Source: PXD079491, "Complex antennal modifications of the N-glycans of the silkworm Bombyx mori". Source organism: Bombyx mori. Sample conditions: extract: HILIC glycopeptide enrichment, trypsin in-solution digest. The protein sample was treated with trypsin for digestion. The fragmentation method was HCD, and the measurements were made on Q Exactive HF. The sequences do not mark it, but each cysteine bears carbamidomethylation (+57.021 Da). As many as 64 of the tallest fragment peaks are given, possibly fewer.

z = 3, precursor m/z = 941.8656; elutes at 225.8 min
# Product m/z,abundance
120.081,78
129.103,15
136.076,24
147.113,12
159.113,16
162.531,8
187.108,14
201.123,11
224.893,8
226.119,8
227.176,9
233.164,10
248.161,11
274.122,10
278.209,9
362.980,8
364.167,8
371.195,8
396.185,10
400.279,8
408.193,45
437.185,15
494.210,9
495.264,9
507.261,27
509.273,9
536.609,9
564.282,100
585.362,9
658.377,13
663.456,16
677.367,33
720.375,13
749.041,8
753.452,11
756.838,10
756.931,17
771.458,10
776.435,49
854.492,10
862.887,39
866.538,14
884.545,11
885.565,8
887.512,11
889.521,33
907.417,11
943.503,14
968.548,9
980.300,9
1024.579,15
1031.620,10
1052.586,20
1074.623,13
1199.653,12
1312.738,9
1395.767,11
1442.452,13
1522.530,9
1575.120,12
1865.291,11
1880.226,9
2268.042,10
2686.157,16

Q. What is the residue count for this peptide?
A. 25 residues.

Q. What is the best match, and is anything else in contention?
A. {"SVGSTLLIIFFSFVIFYLVLGVCTK": "99%"}

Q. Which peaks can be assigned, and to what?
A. {"F immonium": 120.081, "y1-H2O": 129.103, "Y immonium": 136.076, "y1": 147.113, "a2": 159.113, "b2": 187.108, "b3-H2O": 226.119, "internal LL": 227.176, "y2": 248.161, "y3": 408.193, "internal IFFS": 495.264, "y4": 507.261, "y5": 564.282, "b7": 658.377, "y6": 677.367, "b8-H2O": 753.452, "b8": 771.458, "y7": 776.435, "b9-H2O": 866.538, "b9": 884.545, "y8": 889.521, "b10": 1031.620, "y9": 1052.586, "y10": 1199.653, "y11": 1312.738}

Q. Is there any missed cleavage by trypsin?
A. Count: 0.

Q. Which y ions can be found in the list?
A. y1, y2, y3, y4, y5, y6, y7, y8, y9, y10 and y11.

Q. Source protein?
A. Cation-dependent mannose-6-phosphate receptor (101744659, A0A8R2ALS9), residues 194 to 218.

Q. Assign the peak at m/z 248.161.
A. The ion observed at m/z 248.161 is y2. It represents the last 2 residues (TK), charge 1+.